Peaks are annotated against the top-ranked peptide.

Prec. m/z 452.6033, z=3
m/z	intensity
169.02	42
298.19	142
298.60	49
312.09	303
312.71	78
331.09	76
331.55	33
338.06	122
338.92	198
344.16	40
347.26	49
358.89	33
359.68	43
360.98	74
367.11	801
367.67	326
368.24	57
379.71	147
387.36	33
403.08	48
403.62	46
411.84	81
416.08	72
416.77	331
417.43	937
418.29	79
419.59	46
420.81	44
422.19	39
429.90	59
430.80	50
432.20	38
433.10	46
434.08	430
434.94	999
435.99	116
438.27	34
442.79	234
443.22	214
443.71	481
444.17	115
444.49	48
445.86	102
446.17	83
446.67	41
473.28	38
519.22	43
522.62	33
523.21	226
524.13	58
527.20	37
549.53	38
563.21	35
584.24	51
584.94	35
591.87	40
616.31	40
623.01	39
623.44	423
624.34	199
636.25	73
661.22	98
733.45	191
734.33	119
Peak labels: 338.06 is y2 +YR, 523.21 is y5 +GGA, 636.25 is y6 +I, 733.45 is y7 +P, 367.11 is y7(2+), 416.77 is y8(2+) +V, 623.44 is b6, 312.09 is b6(2+), 417.43 is b8(2+) +PI, 445.86 is b9(2+) +G, 524.13 is y5 iso1, 624.34 is b6 iso1, 734.33 is y7 iso1
ID: RAKPAVPIGGAYR
Confidence: very likely
Other possibilities: none
Modified residues: none
Formula: C61H102N20O15
Calculated mass: 1354.7834 Da
Explained intensity: 42%
Bond coverage: 6 of 12
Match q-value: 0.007
Residues whose order the peaks leave open: R1-A5, G10-A11, Y12-R13

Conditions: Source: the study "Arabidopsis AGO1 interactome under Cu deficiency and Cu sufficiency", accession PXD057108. Material from Arabidopsis thaliana was analysed. Experimental condition: strain: Col-0; material: seedlings; time: 12 days growth; extract: Strep-Tactin affinity purification of TST-AGO1 complexes. The digestion used trypsin. Mass spectrometer Orbitrap Fusion, fragmentation CID. Fragments were measured at unit resolution, so match them within 0.5 m/z.